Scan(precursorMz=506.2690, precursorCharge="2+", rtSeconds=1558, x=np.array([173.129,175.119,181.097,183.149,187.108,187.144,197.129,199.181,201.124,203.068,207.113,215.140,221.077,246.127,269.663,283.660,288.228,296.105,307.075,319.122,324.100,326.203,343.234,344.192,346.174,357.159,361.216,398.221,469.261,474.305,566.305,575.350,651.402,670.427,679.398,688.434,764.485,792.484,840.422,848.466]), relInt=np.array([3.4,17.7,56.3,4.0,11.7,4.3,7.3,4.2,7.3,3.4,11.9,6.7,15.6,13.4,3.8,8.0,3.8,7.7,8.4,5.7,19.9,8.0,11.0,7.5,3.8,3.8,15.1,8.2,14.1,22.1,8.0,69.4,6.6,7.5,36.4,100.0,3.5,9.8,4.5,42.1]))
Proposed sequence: YC[Carbamidomethyl]LTISVR
Est. probability: 0.99
Calculated mass: 1010.5219 Da | Backbone bonds with an ion: 6 of 7 | Protein match: Glycosyl-phosphatidylinositol-anchored molecule-like protein (LOC123390346, A0A8U0UVH9) | Position in protein: 53-60 | Observed mass: 1010.523 Da | Order not shown by the fragments: S6-V7
Ions assigned:
y6: 688.434
y5: 575.350
y7: 848.466
y4: 474.305
b2: 324.100
y1: 175.119
y3: 361.216
int. SV: 187.108
a2: 296.105
y6-H2O: 670.427
y3-NH3: 344.192
int. LT-H2O: 197.129
int. IS: 201.124
int. LT: 215.140
int. LT-CO: 187.144
int. IS-CO: 173.129

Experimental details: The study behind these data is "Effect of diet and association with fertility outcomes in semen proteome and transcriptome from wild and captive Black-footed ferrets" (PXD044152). The origin of the sample is Mustela nigripes. Recorded for this sample: material: semen (pooled by diet group); method: C18 nanoLC 60 min, Orbitrap Exploris 480, data-dependent acquisition. The protease here was trypsin.